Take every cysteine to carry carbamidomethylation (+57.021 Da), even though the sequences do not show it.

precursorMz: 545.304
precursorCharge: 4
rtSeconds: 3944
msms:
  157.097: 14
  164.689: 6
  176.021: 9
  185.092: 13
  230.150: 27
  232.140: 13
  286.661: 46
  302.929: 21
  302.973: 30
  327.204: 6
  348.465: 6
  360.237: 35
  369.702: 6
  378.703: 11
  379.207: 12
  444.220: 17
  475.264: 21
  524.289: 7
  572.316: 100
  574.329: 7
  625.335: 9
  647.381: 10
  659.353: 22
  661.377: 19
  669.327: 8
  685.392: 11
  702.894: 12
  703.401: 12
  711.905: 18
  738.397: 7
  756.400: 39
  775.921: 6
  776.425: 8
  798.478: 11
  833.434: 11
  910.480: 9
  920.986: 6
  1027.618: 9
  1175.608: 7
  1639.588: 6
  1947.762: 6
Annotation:
ion	m/z
y3	360.237
y4	475.264
y5	572.316
y5++	286.661
y6	659.353
y7	756.400
y7++	378.703
y14++	775.921
y15++	833.434
b2	230.150
b7	685.392
b8	798.478
b10	1027.618
b12++	661.377
b13++	711.905
y7-H2O	738.397
y7-H2O++	369.702
b13-H2O++	702.894
int(PS-CO)	157.097
int(PS)	185.092
int(TKFF)	524.289
b13-H2O++ iso1	703.401
y14++ iso1	776.425
Sequence: TKGLIDGLTKFFTPSPDGRK
Confidence: very strong
Modifications: none | Monoisotopic mass: 2177.1845 Da | Intensity explained: 71% | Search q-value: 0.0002 | Protein: Histone acetyltransferase KAT6A (KAT6A, Q92794) | Protein positions: 406-425 | Taxon: Homo sapiens | Measured neutral mass: 2177.187 Da

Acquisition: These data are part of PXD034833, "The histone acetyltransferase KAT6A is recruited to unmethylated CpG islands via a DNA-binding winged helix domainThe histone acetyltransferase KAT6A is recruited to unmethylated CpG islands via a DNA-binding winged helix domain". Derived from Homo sapiens. The sample: strain: HEK293; material: cells; extract: FLAG immunoprecipitation. The digest was prepared with trypsin. Mass spectrometer: Q Exactive HF. Fragmentation method: HCD.